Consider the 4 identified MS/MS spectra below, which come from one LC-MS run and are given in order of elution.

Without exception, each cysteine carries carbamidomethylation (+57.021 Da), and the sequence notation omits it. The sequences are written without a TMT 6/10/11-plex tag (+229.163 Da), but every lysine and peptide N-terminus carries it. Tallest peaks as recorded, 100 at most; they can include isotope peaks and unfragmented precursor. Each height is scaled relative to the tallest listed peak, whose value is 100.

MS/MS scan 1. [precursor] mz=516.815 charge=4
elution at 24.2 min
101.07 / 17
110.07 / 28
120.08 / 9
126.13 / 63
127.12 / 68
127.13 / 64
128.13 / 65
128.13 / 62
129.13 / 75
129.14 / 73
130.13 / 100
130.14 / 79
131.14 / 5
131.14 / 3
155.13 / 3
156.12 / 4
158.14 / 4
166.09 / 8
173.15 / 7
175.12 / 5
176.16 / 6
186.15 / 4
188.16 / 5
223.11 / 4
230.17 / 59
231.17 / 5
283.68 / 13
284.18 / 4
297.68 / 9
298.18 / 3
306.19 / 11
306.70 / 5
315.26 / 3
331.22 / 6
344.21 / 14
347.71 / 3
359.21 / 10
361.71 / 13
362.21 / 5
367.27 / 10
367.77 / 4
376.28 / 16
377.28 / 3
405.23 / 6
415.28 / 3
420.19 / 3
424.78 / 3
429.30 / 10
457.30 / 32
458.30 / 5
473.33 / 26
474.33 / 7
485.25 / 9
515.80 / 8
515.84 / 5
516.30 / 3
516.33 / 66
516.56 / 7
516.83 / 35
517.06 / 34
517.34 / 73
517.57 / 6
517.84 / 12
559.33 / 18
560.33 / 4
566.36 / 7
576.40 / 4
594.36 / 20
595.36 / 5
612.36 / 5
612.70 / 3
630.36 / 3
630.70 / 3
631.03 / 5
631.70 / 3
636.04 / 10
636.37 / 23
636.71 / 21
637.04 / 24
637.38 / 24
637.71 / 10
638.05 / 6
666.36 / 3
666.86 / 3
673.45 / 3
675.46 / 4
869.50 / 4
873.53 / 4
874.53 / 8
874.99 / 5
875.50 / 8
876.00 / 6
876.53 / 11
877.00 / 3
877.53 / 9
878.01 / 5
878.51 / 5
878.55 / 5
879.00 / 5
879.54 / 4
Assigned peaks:
tag reporter	126.13
tag reporter	127.12
tag reporter	127.13
tag reporter	128.13
tag reporter	128.13
tag reporter	129.13
tag reporter	129.14
tag reporter	130.13
tag reporter	130.14
tag reporter	131.14
tag reporter	131.14
tag ion	230.17
tag ion iso1	231.17
a1	315.26
y2++	367.27
y2++ iso1	367.77
y1	376.28
y1 iso1	377.28
b3++	415.28
y3++	424.78
b7++	666.36
b7++ iso1	666.86
Peptide: LKEEEEDKK
ID confidence: strong
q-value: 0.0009
Taxon: Homo sapiens
Residues whose order the peaks leave open: L1-E3

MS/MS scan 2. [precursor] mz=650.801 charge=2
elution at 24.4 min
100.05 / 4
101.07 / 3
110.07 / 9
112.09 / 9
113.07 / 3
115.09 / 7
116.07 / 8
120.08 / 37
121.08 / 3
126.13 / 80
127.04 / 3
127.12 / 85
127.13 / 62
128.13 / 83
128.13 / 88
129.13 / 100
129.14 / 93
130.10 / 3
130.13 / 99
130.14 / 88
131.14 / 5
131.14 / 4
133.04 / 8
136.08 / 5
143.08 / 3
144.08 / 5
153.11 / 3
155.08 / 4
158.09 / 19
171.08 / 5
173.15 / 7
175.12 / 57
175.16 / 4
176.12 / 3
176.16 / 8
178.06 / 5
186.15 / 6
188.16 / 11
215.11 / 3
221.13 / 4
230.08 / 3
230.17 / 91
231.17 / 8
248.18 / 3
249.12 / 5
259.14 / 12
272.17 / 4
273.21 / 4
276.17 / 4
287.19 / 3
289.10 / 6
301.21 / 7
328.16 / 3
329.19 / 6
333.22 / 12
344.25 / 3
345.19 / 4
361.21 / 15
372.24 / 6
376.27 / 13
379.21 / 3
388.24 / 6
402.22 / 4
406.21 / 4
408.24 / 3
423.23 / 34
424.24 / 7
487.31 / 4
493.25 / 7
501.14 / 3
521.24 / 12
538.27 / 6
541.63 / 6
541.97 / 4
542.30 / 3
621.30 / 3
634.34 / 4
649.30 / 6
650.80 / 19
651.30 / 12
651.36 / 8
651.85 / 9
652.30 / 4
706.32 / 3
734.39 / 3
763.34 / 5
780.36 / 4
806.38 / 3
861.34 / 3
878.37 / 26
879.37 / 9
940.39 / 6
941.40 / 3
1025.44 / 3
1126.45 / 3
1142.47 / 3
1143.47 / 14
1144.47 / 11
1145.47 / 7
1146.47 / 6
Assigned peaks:
immonium Q	101.07
immonium R-NH3	112.09
immonium F	120.08
immonium F iso1	121.08
tag reporter	126.13
tag reporter	127.12
tag reporter	127.13
tag reporter	128.13
tag reporter	128.13
tag reporter	129.13
tag reporter	129.14
tag reporter	130.13
tag reporter	130.14
tag reporter	131.14
tag reporter	131.14
immonium C(cam)	133.04
y1-NH3	158.09
y1	175.12
y1 iso1	176.12
internal-FT-CO	221.13
internal-GGD	230.08
tag ion	230.17
tag ion iso1	231.17
internal-FT	249.12
y2-NH3	259.14
y2	276.17
internal-CQ	289.10
a1	333.22
b1	361.21
y3-NH3	406.21
y3	423.23
y3 iso1	424.24
a2	493.25
b2	521.24
y4	538.27
a3	621.30
p++	650.80
p++ iso1	651.30
b4	706.32
b5	763.34
y7	780.36
b6-NH3	861.34
b6	878.37
b6 iso1	879.37
y8	940.39
y8 iso1	941.40
b7	1025.44
Peptide: MCQGGDFTR
ID confidence: very strong
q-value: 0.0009
Residues whose order the peaks leave open: Q3-G4

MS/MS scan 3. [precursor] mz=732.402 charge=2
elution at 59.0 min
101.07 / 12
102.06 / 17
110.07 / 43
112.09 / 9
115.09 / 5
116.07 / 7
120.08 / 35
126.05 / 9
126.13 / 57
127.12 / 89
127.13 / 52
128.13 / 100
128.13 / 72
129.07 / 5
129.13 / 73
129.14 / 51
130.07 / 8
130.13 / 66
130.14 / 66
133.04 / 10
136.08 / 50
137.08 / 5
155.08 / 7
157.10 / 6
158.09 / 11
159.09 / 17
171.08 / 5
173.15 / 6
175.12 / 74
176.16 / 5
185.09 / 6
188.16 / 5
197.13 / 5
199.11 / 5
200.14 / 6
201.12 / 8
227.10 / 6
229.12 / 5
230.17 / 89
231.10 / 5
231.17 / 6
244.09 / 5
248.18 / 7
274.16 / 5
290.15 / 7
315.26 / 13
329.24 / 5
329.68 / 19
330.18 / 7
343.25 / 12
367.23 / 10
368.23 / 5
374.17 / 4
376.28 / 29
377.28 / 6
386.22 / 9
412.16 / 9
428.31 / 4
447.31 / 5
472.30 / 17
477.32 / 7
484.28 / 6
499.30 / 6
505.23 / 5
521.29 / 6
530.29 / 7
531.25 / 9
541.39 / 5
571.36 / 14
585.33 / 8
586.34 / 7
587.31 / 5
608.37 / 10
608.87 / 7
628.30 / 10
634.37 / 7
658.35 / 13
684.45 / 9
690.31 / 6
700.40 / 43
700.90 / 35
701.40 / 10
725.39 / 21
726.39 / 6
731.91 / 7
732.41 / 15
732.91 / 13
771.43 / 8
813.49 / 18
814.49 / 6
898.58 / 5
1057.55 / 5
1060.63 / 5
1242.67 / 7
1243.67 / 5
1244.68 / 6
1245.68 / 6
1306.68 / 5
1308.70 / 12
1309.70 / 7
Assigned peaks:
immonium E	102.06
immonium R-NH3	112.09
tag reporter	126.13
tag reporter	127.12
tag reporter	127.13
tag reporter	128.13
tag reporter	128.13
tag reporter	129.13
tag reporter	129.14
tag reporter	130.13
tag reporter	130.14
y1-NH3	158.09
y1	175.12
tag ion	230.17
tag ion iso1	231.17
y2	290.15
a1	315.26
b1	343.25
y3-NH3	374.17
b2	472.30
b3	571.36
b4	684.45
p-CH4SO++	700.40
p-CH4SO++ iso1	700.90
p-CH4SO++ iso2	701.40
p++	732.41
p++ iso1	732.91
b5	813.49
b5 iso1	814.49
y9-CH4SO	1057.55
Peptide: IEVIEIM[+15.9949]TDR
ID confidence: strong
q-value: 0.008
Residues whose order the peaks leave open: I6-T8

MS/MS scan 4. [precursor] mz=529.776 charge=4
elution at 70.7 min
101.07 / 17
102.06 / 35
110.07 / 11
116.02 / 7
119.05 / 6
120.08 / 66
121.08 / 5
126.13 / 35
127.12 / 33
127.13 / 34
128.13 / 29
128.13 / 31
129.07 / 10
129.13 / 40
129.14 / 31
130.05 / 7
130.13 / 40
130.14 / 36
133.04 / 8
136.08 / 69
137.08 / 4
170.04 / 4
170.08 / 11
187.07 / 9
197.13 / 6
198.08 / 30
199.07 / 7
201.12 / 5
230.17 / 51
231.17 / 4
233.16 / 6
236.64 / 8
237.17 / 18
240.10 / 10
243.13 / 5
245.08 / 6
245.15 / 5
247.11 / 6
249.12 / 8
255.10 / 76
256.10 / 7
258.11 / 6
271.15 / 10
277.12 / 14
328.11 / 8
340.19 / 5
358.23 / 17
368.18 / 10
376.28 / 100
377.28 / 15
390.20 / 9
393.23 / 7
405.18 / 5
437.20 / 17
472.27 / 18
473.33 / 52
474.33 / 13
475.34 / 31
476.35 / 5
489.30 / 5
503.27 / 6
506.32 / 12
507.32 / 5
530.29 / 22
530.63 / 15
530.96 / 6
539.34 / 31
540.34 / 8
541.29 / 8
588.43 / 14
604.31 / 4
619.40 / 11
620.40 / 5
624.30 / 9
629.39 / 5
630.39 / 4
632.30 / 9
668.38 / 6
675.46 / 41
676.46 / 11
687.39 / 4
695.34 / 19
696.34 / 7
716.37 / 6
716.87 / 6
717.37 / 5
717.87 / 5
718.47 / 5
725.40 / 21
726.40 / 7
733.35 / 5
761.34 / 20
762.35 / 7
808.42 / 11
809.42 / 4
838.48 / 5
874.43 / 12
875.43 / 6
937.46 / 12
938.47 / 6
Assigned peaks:
immonium Q	101.07
immonium E	102.06
immonium F	120.08
immonium F iso1	121.08
tag reporter	126.13
tag reporter	127.12
tag reporter	127.13
tag reporter	128.13
tag reporter	128.13
tag reporter	129.13
tag reporter	129.14
tag reporter	130.13
tag reporter	130.14
immonium C(cam)	133.04
immonium Y	136.08
immonium Y iso1	137.08
tag ion	230.17
tag ion iso1	231.17
b1	358.23
y1	376.28
y1 iso1	377.28
internal-ELF	390.20
internal-FEQ	405.18
b2	472.27
y2	539.34
y2 iso1	540.34
a3	604.31
b3	632.30
y3	668.38
y4	725.40
y4 iso1	726.40
a4	733.35
b4	761.34
b4 iso1	762.35
y5	838.48
b5	874.43
b5 iso1	875.43
Peptide: QNCELFEQLGEYK
ID confidence: very strong
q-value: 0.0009
Taxon: Homo sapiens
Residues whose order the peaks leave open: F6-Q8

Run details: Sample organism: Homo sapiens. Proteolysis was carried out with trypsin. Acquisition details: instrument Q Exactive, fragmentation HCD.